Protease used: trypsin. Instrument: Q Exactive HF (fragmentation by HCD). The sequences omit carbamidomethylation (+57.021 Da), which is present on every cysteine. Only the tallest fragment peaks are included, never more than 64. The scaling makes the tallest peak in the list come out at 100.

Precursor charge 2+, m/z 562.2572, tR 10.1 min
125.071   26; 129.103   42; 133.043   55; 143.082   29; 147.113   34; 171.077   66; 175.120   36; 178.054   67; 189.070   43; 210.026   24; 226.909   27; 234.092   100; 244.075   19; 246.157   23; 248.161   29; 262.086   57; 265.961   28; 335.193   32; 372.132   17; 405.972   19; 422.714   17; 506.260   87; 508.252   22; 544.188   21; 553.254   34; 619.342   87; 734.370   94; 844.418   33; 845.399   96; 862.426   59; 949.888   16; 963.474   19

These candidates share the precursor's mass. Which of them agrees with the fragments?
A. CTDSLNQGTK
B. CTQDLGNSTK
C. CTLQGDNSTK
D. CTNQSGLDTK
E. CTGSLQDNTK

Choice B (CTQDLGNSTK). Matching b and y ions: 5 for A, 9 for B, 6 for C, 5 for D and 5 for E.

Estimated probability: 0.99
Assignments:
* 129.103 = y1-H2O
* 133.043 = a1
* 147.113 = y1
* 234.092 = a2
* 244.075 = b2-H2O
* 248.161 = y2
* 262.086 = b2
* 335.193 = y3
* 372.132 = b3-H2O
* 422.714 = y8-H2O++
* 506.260 = y5
* 553.254 = p-H2O++
* 619.342 = y6
* 734.370 = y7
* 844.418 = y8-H2O
* 845.399 = y8-NH3
* 862.426 = y8
* 963.474 = y9